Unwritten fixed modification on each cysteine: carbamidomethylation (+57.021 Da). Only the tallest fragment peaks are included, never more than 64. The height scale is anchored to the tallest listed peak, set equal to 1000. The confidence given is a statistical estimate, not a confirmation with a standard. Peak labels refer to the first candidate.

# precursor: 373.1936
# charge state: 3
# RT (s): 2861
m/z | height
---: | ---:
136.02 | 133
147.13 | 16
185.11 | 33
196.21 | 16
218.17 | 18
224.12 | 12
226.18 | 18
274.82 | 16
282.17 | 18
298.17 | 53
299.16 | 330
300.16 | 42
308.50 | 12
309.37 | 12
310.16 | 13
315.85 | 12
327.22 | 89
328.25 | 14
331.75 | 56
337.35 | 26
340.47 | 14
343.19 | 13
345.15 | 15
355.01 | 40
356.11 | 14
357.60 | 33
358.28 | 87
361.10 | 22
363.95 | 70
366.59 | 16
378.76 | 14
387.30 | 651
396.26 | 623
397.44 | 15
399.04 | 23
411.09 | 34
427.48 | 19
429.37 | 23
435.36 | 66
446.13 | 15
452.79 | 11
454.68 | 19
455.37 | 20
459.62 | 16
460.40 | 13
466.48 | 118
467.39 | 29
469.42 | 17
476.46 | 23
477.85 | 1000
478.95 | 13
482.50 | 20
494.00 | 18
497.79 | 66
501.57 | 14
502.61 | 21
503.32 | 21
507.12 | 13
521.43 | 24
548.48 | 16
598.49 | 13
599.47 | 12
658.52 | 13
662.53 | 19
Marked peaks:
mz,ion
185.11,y1 +R(+10)
298.17,y2 +I
435.36,y3 +H
331.75,y5++ +NI
396.26,y6++ +E
477.85,y7++ +Y
327.22,b2 +YY
387.30,y6-H2O++
299.16,a2
136.02,Imm-Y
Match: YYENIHIR(+10)
Probability correct: 0.99
Mods: a heavy SILAC label on R8
Elemental formula: C45[13C]6H74N10[15N]4O14
Explained intensity: 71%
Backbone bonds with an ion: 6 of 7
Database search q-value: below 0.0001
Precursor neutral mass: 1116.559 Da
Order not shown by the fragments: N4-I5

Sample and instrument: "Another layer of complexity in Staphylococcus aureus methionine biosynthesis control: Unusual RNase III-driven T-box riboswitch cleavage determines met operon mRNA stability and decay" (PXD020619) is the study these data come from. Sample origin: Staphylococcus aureus subsp. aureus str. Newman. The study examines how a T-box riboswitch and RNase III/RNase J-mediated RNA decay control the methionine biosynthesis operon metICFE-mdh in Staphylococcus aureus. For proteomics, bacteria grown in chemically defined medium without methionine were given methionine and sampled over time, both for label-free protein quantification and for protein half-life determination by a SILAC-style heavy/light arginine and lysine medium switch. Peptides were generated by digestion with trypsin. The technique used to fragment the peptides was CID. Low-resolution MS/MS; allow 0.5 m/z on fragment masses.